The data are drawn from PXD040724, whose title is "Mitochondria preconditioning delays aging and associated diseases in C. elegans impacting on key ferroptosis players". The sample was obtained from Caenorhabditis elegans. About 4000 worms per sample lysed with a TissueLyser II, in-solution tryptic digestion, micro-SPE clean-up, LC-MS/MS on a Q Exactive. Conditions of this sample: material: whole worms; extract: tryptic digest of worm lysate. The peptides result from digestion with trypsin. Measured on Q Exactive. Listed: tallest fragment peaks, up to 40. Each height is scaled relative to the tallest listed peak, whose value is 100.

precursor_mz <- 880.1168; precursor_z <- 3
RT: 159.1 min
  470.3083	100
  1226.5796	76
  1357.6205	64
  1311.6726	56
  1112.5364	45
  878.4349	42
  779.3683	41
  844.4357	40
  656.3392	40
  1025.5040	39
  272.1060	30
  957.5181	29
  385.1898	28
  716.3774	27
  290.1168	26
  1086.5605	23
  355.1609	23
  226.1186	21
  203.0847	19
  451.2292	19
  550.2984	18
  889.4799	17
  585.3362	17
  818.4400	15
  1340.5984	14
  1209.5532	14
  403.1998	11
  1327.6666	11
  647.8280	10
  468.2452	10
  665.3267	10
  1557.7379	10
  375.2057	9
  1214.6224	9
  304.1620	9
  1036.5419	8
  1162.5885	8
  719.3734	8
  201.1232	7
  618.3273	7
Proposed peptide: SLKDFQVAFGSFPQELQMDPVVR
ID confidence: firm, 99%
Modifications: none | Chemical formula: C120H184N30O35S | Calculated mass: 2637.3261 Da | Precursor mass error: +0.9 ppm | Matched intensity: 48% | Bonds covered: 13 of 22 | Protein: Probable 26S proteasome regulatory subunit rpn-6.1 (rpn-6.1, Q20938) | Residues: 314-336 | Observed mass: 2637.329 Da
Fragment annotation: 201.1232 -> b2+, 226.1186 -> internal PQ, 355.1609 -> internal PQE, 375.2057 -> internal FQV, 468.2452 -> internal PQEL, 470.3083 -> y4+, 585.3362 -> y5+, 647.8280 -> y11-NH3++, 656.3392 -> y11++, 716.3774 -> y6+, 719.3734 -> b6+, 818.4400 -> b7+, 844.4357 -> y7+, 889.4799 -> b8+, 957.5181 -> y8+, 1036.5419 -> b9+, 1086.5605 -> y9+, 1162.5885 -> b11-H2O+, 1214.6224 -> y10+, 1311.6726 -> y11+, 1327.6666 -> b12+